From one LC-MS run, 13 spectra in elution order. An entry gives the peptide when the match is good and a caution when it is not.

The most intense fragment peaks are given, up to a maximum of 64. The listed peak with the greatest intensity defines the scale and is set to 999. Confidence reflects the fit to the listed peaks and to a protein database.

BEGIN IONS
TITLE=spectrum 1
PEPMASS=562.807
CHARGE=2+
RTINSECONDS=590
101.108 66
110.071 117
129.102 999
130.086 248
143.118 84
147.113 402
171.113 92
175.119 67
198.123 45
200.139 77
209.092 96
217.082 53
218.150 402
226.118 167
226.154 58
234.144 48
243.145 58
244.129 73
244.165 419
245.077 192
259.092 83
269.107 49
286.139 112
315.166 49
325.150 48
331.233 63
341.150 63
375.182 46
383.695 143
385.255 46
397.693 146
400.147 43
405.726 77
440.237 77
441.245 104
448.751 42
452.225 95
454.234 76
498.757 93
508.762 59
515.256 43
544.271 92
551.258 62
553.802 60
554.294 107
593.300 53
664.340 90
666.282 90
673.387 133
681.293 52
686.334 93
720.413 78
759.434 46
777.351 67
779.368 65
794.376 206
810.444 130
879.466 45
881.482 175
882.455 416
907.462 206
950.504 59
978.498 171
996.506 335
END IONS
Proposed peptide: KDAHS(+27.99)NLLAK
Confidence: strong
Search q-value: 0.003
Peak assignments: a1 (101.11) | imm(H) (110.07) | y1-H2O (129.10) | y1-NH3 (130.09) | y1 (147.11) | y2-H2O (200.14) | y2 (218.15) | b2-H2O (226.12) | b2 (244.13) | b3 (315.17) | y3 (331.23) | b6++ (341.15) | b7++ (397.69) | y7++ (405.73) | y8++ (441.25) | b4 (452.23) | b8++ (454.23) | y9++ (498.76) | precursor-H2O++ (553.80) | precursor-NH3++ (554.29) | y6 (673.39) | b6 (681.29) | b7-NH3 (777.35) | b7 (794.38) | y7 (810.44) | a8 (879.47) | y8 (881.48) | b8 (907.46) | a9 (950.50) | b9 (978.50) | y9 (996.51)

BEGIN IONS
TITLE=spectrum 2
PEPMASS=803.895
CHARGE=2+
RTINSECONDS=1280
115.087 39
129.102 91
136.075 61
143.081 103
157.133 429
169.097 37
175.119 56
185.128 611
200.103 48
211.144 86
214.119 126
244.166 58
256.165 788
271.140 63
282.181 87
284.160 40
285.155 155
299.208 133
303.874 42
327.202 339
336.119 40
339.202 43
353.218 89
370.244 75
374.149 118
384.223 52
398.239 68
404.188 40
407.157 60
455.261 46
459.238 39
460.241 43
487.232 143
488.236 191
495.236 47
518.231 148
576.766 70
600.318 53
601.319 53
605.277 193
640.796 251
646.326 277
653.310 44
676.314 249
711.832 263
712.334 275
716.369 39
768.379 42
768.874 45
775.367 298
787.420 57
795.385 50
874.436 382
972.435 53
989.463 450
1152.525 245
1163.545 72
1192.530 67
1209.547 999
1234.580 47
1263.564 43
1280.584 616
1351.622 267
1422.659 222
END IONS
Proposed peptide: ALAAAGYDVEKNNS(+27.99)R
Confidence: strong
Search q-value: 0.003
Peak assignments: internal-AA-CO (115.09) | imm(Y) (136.08) | internal-AA (143.08) | a2 (157.13) | y1 (175.12) | b2 (185.13) | internal-AAG (200.10) | internal-AAA (214.12) | b3 (256.17) | internal-AAAG (271.14) | a4 (299.21) | b4 (327.20) | internal-GYD (336.12) | a5 (370.24) | b5 (398.24) | y3 (404.19) | internal-AGYD (407.16) | b6 (455.26) | y8++ (495.24) | y4 (518.23) | y9++ (576.77) | b7-H2O (600.32) | y10++ (605.28) | y11++ (640.80) | y5 (646.33) | y12++ (676.31) | y13++ (711.83) | y13++ isotope (712.33) | y14++ (768.38) | y14++ isotope (768.87) | y6 (775.37) | precursor-NH3++ (795.39) | y7 (874.44) | y8-NH3 (972.44) | y8 (989.46) | y9 (1152.53) | y10-NH3 (1192.53) | y10 (1209.55) | y11-NH3 (1263.56) | y11 (1280.58) | y12 (1351.62) | y13 (1422.66)

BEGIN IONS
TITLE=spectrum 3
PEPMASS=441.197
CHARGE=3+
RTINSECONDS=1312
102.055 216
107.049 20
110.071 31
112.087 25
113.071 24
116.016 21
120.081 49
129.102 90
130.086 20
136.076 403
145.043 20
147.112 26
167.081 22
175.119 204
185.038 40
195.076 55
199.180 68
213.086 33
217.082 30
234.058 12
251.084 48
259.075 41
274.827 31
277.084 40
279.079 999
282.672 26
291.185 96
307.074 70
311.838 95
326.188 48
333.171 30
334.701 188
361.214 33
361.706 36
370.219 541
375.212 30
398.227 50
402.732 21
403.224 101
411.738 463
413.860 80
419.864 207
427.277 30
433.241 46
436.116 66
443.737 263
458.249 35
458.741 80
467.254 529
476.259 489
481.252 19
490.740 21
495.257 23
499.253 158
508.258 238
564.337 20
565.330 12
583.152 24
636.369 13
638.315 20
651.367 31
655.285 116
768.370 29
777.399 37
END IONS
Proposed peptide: C(+39.99)YEM(+15.99)ASHLRR
Confidence: moderate
Peak assignments: imm(E) (102.06) | imm(H) (110.07) | imm(R-NH3) (112.09) | a1 (116.02) | imm(Y) (136.08) | y1 (175.12) | internal-EM(+15.99)-H2O (259.08) | internal-EM(+15.99) (277.08) | a2 (279.08) | y4-NH3++ (282.67) | y4++ (291.19) | b2 (307.07) | y5-NH3++ (326.19) | y5++ (334.70) | y6-H2O++ (361.21) | y6-NH3++ (361.71) | y6++ (370.22) | y7-CH4SO++ (411.74) | precursor-CH4SO+++ (419.86) | y3-NH3 (427.28) | b3 (436.12) | y7++ (443.74) | y8-CH4SO++ (476.26) | y8-H2O++ (499.25) | y8++ (508.26) | y4-NH3 (564.34) | b4 (583.15) | y5-NH3 (651.37)

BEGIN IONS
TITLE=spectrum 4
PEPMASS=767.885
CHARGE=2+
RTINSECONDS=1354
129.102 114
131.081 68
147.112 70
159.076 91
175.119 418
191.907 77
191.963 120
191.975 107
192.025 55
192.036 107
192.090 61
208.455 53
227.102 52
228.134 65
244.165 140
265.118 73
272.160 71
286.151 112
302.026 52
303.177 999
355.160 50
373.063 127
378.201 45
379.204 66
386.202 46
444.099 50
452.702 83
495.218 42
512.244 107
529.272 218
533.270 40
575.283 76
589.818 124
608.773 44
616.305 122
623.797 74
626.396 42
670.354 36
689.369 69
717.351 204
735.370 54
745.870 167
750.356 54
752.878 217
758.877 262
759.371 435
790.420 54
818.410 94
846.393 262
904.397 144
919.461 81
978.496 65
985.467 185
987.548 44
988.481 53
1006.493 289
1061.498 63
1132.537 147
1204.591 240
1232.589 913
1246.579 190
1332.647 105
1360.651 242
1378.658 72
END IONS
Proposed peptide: SALNFRETSPEQR
Confidence: very strong
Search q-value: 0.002
Peak assignments: a2 (131.08) | b2 (159.08) | y1 (175.12) | internal-PE (227.10) | internal-LN (228.13) | a3 (244.17) | b3 (272.16) | y2-NH3 (286.15) | y2 (303.18) | internal-PEQ (355.16) | b4 (386.20) | y4-NH3 (512.24) | y4 (529.27) | b5 (533.27) | y9++ (575.28) | y5 (616.31) | y10-NH3++ (623.80) | b6 (689.37) | y6 (717.35) | precursor-H2O++ (758.88) | precursor-NH3++ (759.37) | a7 (790.42) | b7 (818.41) | y7 (846.39) | b8 (919.46) | a9 (978.50) | y8-NH3 (985.47) | b9-H2O (988.48) | b9 (1006.49) | y9-NH3 (1132.54) | a11 (1204.59) | b11 (1232.59) | y10-NH3 (1246.58) | a12 (1332.65) | b12 (1360.65)

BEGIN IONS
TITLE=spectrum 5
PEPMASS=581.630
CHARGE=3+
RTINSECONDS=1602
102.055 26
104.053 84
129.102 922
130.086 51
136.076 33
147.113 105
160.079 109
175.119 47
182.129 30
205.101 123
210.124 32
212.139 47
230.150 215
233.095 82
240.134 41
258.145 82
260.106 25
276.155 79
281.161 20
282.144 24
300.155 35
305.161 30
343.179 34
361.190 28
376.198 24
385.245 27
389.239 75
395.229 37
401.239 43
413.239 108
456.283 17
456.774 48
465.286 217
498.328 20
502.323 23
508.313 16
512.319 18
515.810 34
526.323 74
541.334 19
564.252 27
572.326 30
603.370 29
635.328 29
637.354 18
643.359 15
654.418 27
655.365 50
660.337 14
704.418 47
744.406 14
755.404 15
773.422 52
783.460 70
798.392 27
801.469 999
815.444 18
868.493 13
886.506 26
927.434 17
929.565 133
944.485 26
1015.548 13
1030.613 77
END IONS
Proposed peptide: RLIEMTAEYAC(+57.02)TRK selected as M+1
Confidence: strong
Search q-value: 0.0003
Peak assignments: imm(E) (102.06) | imm(M) (104.05) | y1-H2O (129.10) | y1-NH3 (130.09) | imm(Y) (136.08) | y1 (147.11) | b4 (512.32) | y5 (635.33) | b5 (643.36) | b6 (744.41) | y6 (798.39) | b7 (815.44) | y7 (927.43) | b8 (944.49)

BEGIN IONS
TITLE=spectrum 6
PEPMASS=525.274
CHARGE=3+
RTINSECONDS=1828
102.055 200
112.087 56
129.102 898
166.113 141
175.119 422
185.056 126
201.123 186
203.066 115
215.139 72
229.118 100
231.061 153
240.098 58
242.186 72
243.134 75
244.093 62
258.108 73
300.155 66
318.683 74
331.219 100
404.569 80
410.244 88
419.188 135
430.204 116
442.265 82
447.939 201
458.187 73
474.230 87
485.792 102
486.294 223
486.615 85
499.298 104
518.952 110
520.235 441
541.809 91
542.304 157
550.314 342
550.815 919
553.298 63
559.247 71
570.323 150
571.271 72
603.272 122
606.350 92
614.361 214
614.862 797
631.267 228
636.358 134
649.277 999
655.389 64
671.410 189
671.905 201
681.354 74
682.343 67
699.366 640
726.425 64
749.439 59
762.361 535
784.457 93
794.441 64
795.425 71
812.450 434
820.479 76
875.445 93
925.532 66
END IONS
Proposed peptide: KLAEQELIETS(+27.99)ER
Confidence: strong
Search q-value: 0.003
Peak assignments: imm(E) (102.06) | imm(R-NH3) (112.09) | y1 (175.12) | b2 (242.19) | y3 (419.19) | b4 (442.27) | internal-AEQE (458.19) | y4 (520.24) | b5-NH3 (553.30) | b5 (570.32) | y5-H2O (631.27) | y5 (649.28) | b6-H2O (681.35) | b6-NH3 (682.34) | b6 (699.37) | y6 (762.36) | a7 (784.46) | b7-H2O (794.44) | b7-NH3 (795.43) | b7 (812.45) | y7 (875.45) | b8 (925.53)

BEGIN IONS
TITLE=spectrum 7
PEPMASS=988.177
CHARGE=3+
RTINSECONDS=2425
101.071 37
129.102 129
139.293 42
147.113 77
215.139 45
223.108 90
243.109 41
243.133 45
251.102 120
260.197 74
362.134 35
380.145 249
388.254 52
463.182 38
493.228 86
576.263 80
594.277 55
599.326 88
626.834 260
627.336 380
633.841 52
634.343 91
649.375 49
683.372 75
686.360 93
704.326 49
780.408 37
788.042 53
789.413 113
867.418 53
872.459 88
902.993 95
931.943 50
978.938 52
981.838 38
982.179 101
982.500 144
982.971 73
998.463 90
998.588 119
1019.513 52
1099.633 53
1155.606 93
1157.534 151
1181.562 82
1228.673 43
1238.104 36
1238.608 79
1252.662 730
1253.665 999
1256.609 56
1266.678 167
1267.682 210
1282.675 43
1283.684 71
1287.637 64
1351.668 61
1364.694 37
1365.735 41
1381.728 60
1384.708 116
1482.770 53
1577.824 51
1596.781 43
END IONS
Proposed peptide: ELDTAIRENDVKPDHETPATEIVQLK selected as M+1
Confidence: very strong
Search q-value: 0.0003
Peak assignments: imm(Q) (101.07) | y1-H2O (129.10) | y1 (147.11) | a2 (215.14) | b2 (243.13) | y2 (260.20) | y3 (388.25) | y12++ (683.37) | y14-H2O++ (780.41) | y14++ (789.41) | b15++ (867.42) | y16++ (902.99) | b16++ (931.94) | precursor-H2O+++ (981.84) | precursor-H2O+++ isotope (982.18) | y9 (998.59) | y10 (1099.63) | b10 (1157.53) | b21++ (1181.56) | y11 (1228.67) | b22++ (1238.10) | b11-H2O (1238.61) | b11 (1256.61) | b23++ (1287.64) | b24++ (1351.67) | y12 (1365.74) | b12 (1384.71) | y14 (1577.82) | b14 (1596.78)

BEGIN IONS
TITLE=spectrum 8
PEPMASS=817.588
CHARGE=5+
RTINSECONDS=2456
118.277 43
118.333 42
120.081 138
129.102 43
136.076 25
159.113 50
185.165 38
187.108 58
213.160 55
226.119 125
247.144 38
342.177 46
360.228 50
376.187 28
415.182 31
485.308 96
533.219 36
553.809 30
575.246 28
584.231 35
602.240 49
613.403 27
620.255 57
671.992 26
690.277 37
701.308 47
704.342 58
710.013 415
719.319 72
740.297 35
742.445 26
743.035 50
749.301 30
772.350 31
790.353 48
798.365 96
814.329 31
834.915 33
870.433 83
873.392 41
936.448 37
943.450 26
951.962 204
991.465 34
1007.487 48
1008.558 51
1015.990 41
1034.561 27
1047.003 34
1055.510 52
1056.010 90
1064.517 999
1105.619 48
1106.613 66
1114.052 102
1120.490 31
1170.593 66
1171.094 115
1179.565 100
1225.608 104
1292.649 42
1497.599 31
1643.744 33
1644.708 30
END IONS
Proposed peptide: VSGSSDSVATM(+15.99)NSEEFVLVPQYADDNSTKHEEKPQLK selected as M+1
Confidence: strong
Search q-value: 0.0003
Peak assignments: imm(F) (120.08) | y1-H2O (129.10) | imm(Y) (136.08) | a2 (159.11) | internal-VL-CO (185.17) | b2 (187.11) | internal-VL (213.16) | b3-H2O (226.12) | internal-FV (247.14) | internal-FVL (360.23) | internal-EFV (376.19) | y4 (485.31) | b6 (533.22) | internal-PQYAD (575.25) | b7-H2O (602.24) | y5 (613.40) | b7 (620.26) | internal-PQYADD (690.28) | b8-H2O (701.31) | y18+++ (710.01) | b8 (719.32) | y6 (742.45) | y19+++ (743.04) | b9-H2O (772.35) | b9 (790.35) | y14++ (834.92) | y15++ (870.43) | b10-H2O (873.39) | y16-NH3++ (943.45) | y16++ (951.96) | y17-NH3++ (1007.49) | y17++ (1015.99) | y18-H2O++ (1055.51) | y18-NH3++ (1056.01) | y18++ (1064.52) | y19++ (1114.05) | y20++ (1170.59) | y20++ isotope (1171.09) | b15 (1497.60)

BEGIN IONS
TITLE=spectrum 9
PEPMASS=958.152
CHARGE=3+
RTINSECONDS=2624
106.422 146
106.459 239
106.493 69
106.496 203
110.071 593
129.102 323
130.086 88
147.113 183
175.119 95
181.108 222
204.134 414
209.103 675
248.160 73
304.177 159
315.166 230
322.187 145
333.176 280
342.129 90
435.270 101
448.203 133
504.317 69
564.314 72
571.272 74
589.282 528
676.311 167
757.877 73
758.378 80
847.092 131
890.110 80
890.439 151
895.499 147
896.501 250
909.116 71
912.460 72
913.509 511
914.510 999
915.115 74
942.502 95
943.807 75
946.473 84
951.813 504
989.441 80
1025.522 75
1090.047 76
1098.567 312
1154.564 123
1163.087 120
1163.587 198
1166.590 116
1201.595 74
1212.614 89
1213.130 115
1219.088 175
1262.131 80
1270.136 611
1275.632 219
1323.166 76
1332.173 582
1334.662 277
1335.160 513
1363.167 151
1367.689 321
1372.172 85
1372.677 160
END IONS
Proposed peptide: HALLEEENRVWHLVRPTDEVDEGK selected as M+1
Confidence: very strong
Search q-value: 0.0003
Peak assignments: imm(H) (110.07) | y1-H2O (129.10) | y1-NH3 (130.09) | y1 (147.11) | a2 (181.11) | y2 (204.13) | b2 (209.10) | b3-H2O (304.18) | y3-H2O (315.17) | b3 (322.19) | y3 (333.18) | b4 (435.27) | y4 (448.20) | b5 (564.31) | y6 (676.31) | b12++ (757.88) | b12++ isotope (758.38) | precursor-H2O+++ (951.81) | y9 (989.44) | y17++ (1025.52) | y18++ (1090.05) | b18++ (1098.57) | y19++ (1154.56) | b19++ (1163.09) | b19++ isotope (1163.59) | b20++ (1212.61) | y20++ (1219.09) | b21++ (1270.14) | y21++ (1275.63) | y22-H2O++ (1323.17) | y22++ (1332.17) | b22++ (1334.66) | b22++ isotope (1335.16) | b23++ (1363.17) | y23++ (1367.69)

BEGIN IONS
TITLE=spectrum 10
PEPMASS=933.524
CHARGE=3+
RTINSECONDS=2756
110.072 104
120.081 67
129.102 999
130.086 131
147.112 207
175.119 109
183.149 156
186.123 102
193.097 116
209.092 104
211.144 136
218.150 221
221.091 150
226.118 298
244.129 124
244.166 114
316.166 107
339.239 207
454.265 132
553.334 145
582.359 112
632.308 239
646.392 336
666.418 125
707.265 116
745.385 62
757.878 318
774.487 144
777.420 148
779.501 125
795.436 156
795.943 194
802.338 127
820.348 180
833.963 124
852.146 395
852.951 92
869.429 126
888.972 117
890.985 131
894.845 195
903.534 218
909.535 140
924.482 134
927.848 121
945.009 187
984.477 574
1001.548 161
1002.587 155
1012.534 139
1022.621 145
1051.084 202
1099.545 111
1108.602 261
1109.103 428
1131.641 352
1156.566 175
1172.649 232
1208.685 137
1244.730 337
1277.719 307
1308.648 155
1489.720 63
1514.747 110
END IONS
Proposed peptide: DKPLKDVIIADC(+57.02)GKIEVEKPFAIAK selected as M+1
Confidence: very strong
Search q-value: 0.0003
Peak assignments: imm(F) (120.08) | y1-H2O (129.10) | y1-NH3 (130.09) | y1 (147.11) | internal-PL-CO (183.15) | internal-GK (186.12) | internal-PL (211.14) | y2 (218.15) | b2-H2O (226.12) | b2 (244.13) | internal-PFA (316.17) | internal-KPL (339.24) | b4 (454.27) | internal-PLKDV (553.33) | b5 (582.36) | y6 (646.39) | internal-PLKDVI (666.42) | y7 (774.49) | b14++ (777.42) | y14++ (795.44) | y14++ isotope (795.94) | b15++ (833.96) | y23+++ (852.15) | y15++ (852.95) | y24+++ (894.85) | y8 (903.53) | b8 (909.54) | y17++ (945.01) | y18++ (1001.55) | y9 (1002.59) | b18++ (1012.53) | b9 (1022.62) | y19++ (1051.08) | y20++ (1108.60) | y20++ isotope (1109.10) | y10 (1131.64) | y21++ (1172.65) | b11 (1208.69) | y11 (1244.73) | y23++ (1277.72)

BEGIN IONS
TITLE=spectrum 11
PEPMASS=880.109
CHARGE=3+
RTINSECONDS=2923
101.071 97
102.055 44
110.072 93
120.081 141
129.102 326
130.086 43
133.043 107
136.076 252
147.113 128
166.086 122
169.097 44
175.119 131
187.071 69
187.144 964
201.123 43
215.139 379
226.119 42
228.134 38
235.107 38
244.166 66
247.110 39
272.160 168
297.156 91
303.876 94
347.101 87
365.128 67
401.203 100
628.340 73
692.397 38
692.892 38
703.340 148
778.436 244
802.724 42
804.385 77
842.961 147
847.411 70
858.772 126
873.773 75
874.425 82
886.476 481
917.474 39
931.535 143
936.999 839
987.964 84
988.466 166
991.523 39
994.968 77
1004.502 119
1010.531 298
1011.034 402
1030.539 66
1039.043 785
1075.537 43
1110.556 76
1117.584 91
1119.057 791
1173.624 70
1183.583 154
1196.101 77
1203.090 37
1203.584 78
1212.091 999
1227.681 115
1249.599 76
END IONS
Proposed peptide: no confident match

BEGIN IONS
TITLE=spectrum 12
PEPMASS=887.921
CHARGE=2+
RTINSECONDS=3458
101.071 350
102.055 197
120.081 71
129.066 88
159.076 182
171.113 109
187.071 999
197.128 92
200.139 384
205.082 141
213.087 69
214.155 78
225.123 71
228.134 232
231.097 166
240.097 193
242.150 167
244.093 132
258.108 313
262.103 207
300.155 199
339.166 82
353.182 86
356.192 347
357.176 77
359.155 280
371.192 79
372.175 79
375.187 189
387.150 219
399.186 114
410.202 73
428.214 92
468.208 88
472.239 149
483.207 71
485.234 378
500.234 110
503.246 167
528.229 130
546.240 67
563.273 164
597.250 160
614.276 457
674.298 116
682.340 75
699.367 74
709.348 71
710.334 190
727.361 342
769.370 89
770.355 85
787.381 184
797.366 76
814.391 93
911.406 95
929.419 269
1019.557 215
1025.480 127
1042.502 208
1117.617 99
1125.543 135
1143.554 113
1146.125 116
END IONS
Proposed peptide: NLQEEISDLTEQLGEG
Confidence: very strong
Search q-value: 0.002
Peak assignments: imm(Q) (101.07) | imm(E) (102.06) | internal-LG (171.11) | y2-H2O (187.07) | a2 (200.14) | y2 (205.08) | internal-TE-H2O (213.09) | internal-LQ-CO (214.16) | b2 (228.13) | internal-TE (231.10) | internal-QE-H2O (240.10) | internal-LQ (242.15) | y3-H2O (244.09) | internal-QE (258.11) | y3 (262.10) | internal-LGE (300.16) | b3-NH3 (339.17) | internal-LQE-H2O (353.18) | b3 (356.19) | y4-H2O (357.18) | internal-TEQ (359.16) | internal-LQE (371.19) | internal-EEI (372.18) | y4 (375.19) | internal-QEE (387.15) | internal-EQLG (428.21) | b4-NH3 (468.21) | internal-LTEQ (472.24) | b4 (485.23) | internal-LQEE (500.23) | y5 (503.25) | b5-NH3 (597.25) | b5 (614.28) | a6 (699.37) | b6-H2O (709.35) | b6-NH3 (710.33) | b6 (727.36) | b7-NH3 (797.37) | b7 (814.39) | b8-H2O (911.41) | b8 (929.42) | b9-NH3 (1025.48) | b9 (1042.50) | b10-H2O (1125.54) | b10 (1143.55)

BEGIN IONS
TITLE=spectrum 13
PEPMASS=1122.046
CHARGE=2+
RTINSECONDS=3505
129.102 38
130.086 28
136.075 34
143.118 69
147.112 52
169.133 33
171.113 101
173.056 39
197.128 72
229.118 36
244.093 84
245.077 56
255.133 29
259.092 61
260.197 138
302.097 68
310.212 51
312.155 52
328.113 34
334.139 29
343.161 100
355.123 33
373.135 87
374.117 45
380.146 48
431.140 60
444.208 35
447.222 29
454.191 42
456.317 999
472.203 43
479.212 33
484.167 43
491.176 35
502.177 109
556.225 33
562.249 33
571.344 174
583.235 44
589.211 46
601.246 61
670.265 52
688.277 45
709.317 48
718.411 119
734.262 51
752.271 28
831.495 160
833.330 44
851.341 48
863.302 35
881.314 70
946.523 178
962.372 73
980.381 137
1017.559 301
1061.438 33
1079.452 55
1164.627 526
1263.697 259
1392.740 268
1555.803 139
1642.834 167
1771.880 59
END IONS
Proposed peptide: VAGDEESYEVFADLFDPVIK
Confidence: very strong
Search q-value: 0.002
Peak assignments: y1-H2O (129.10) | y1-NH3 (130.09) | imm(Y) (136.08) | a2 (143.12) | y1 (147.11) | internal-PV-CO (169.13) | b2 (171.11) | internal-GD (173.06) | internal-PV (197.13) | internal-EV (229.12) | internal-AGD (244.09) | internal-DE (245.08) | internal-EE (259.09) | y2 (260.20) | internal-GDE (302.10) | internal-PVI (310.21) | internal-DPV (312.16) | internal-FAD (334.14) | b4 (343.16) | internal-AGDE (373.14) | internal-DEE (374.12) | internal-ESY (380.15) | internal-GDEE (431.14) | a5 (444.21) | internal-EVFA (447.22) | b5-H2O (454.19) | y4 (456.32) | b5 (472.20) | internal-SYEV (479.21) | y5 (571.34) | b6-H2O (583.24) | b6 (601.25) | b7-H2O (670.27) | b7 (688.28) | y6 (718.41) | y7 (831.50) | b8-H2O (833.33) | b8 (851.34) | y8 (946.52) | b9-H2O (962.37) | b9 (980.38) | y9 (1017.56) | b10-H2O (1061.44) | b10 (1079.45) | y10 (1164.63) | y11 (1263.70) | y12 (1392.74) | y13 (1555.80) | y14 (1642.83) | y15 (1771.88)

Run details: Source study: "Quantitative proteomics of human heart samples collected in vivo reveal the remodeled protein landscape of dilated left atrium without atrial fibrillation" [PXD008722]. Organism: Homo sapiens. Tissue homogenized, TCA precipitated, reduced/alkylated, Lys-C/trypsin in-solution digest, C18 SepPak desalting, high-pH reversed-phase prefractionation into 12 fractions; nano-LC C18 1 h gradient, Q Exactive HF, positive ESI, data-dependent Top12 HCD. Sample details: material: right atrium biopsy; clinical group: mitral valve regurgitation; fraction: 1. The proteins were cleaved with trypsin. Fragmentation | HCD.